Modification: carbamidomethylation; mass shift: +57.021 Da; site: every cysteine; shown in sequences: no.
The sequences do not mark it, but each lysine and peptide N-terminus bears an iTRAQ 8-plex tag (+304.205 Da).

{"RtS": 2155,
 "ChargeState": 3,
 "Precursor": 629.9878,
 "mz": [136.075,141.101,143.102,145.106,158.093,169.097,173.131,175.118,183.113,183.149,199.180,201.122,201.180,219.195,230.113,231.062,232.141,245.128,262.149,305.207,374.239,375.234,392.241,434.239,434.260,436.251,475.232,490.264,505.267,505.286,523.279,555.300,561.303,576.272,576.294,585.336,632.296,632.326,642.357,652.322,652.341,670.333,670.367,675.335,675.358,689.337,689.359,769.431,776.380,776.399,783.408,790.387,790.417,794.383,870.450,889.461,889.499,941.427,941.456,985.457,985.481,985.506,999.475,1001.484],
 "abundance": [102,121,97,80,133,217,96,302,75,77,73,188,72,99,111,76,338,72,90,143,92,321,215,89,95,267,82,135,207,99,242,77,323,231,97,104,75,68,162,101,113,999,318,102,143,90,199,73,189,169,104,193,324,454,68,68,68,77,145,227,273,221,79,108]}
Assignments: 670.333 b(3) | 790.417 y(7) | 561.303 y(5) | 375.234 y(3) | 175.118 y(1) | 985.481 b(6) | 392.241 b(1) | 689.359 y(6) | 490.264 y(4) | 158.093 y(1)-NH3 | 1001.484 y(9)-NH3 | 783.408 b(4) | 136.075 immonium Y | 652.322 b(3)-H2O | 262.149 y(2) | 555.300 b(2) | 245.128 y(2)-NH3 | 870.450 b(5)
Proposed peptides:
1. SYDLSDITQADLSR	99%
Precursor error: -6.0 ppm | Bonds covered: 13 of 13 | Protein match: Calponin-homology (CH) domain-containing protein (LRCH4, A0ABI7W8N1) | Order not fixed by the main ion series: none

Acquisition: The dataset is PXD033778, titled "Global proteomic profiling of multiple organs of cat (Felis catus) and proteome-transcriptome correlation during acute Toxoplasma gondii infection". Organism: Felis catus. Conditions of this sample: time: 7 days post-infection. The proteins underwent trypsin digestion. Mass spectrometer: TripleTOF 5600.